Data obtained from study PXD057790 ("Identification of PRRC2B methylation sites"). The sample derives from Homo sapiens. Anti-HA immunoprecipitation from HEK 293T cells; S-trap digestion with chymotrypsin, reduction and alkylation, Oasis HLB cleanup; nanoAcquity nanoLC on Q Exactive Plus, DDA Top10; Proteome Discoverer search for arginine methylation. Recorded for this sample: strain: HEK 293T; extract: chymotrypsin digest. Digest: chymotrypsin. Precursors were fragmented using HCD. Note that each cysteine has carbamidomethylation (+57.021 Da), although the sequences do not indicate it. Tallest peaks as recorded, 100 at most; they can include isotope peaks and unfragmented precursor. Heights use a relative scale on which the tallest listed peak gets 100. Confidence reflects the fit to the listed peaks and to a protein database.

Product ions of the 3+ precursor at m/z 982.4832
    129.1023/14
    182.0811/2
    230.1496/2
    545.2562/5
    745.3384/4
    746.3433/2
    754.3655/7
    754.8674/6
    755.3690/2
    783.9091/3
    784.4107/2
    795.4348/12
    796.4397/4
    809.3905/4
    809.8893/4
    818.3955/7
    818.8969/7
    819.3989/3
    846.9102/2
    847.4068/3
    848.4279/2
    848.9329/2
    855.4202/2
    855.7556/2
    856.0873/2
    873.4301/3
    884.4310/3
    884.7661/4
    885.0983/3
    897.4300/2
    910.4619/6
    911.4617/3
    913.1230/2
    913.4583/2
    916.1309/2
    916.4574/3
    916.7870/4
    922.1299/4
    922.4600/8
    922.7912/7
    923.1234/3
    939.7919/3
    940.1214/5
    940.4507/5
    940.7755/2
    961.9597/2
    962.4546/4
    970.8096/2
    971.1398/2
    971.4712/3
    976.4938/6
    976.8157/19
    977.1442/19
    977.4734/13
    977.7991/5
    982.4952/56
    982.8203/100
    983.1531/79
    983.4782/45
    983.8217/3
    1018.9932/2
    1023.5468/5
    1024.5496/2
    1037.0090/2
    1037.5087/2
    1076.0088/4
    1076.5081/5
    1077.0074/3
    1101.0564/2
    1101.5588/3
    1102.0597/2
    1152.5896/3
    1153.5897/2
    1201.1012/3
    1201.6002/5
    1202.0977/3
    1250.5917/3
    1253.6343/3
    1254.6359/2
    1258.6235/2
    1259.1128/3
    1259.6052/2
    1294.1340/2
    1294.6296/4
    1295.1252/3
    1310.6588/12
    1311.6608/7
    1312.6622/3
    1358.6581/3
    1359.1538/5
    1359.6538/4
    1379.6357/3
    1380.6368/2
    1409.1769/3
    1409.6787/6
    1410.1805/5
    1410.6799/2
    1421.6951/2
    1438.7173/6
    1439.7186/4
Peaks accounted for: 182.08 [y1 +Y] | 795.43 [y7] | 910.46 [y8 +D] | 1023.55 [y9 +I] | 1152.59 [y10 +E] | 1253.63 [y11 +T] | 1310.66 [y12 +G] | 1438.72 [y13 +Q] | 783.91 [y14^2 +K] | 848.43 [y15^2 +E] | 1037.01 [y18^2 +TFE] | 1101.06 [y19^2 +K] | 1201.10 [y21^2 +AE] | 1294.13 [y23^2 +AD] | 1358.66 [y24^2 +E] | 1409.18 [y25^2 +T] | 939.79 [y25^3] | 230.15 [b2 +KT] | 545.26 [b5 +EAD] | 745.34 [b7 +AE] | 873.43 [b8 +K] | 1250.59 [b11 +TFE] | 1379.64 [b12 +E] | 754.37 [b13^2 +K] | 818.40 [b14^2 +Q] | 846.91 [b15^2 +G] | 897.43 [b16^2 +T] | 961.96 [b17^2 +E] | 1076.01 [b19^2 +ID] | 1421.70 [y13-NH3] | 855.42 [b8-H2O] | 809.39 [b14-H2O^2] | 976.82 [prec-NH3^3] | 746.34 [b7 iso1] | 754.87 [b13^2 iso1] | 755.37 [b13^2 iso2] | 784.41 [y14^2 iso1] | 796.44 [y7 iso1] | 809.89 [b14-H2O^2 iso1] | 818.90 [b14^2 iso1] | 819.40 [b14^2 iso2] | 847.41 [b15^2 iso1] | 848.93 [y15^2 iso1] | 911.46 [y8 iso1] | 940.12 [y25^3 iso1] | 940.45 [y25^3 iso2] | 962.45 [b17^2 iso1] | 977.14 [prec-NH3^3 iso1] | 977.47 [prec-NH3^3 iso2] | 977.80 [prec-NH3^3 iso3] | 1024.55 [y9 iso1] | 1037.51 [y18^2 iso1] | 1076.51 [b19^2 iso1] | 1077.01 [b19^2 iso2] | 1101.56 [y19^2 iso1] | 1102.06 [y19^2 iso2] | 1153.59 [y10 iso1] | 1201.60 [y21^2 iso1] | 1202.10 [y21^2 iso2] | 1254.64 [y11 iso1] | 1294.63 [y23^2 iso1] | 1295.13 [y23^2 iso2] | 1311.66 [y12 iso1] | 1312.66 [y12 iso2] | 1359.15 [y24^2 iso1] | 1359.65 [y24^2 iso2] | 1380.64 [b12 iso1] | 1409.68 [y25^2 iso1] | 1410.18 [y25^2 iso2] | 1410.68 [y25^2 iso3] | 1439.72 [y13 iso1]
Best match: KTEADAEKTFEEKQGTEIDGRSISLY
Match probability: 0.99
Alternative assignments: n/a
Modified residues: none
Formula: C126H201N33O48
Calculated mass: 2944.4302 Da
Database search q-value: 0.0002
Protein match: Nucleolin (NCL, P19338)
Organism: Homo sapiens
Neutral mass: 2944.428 Da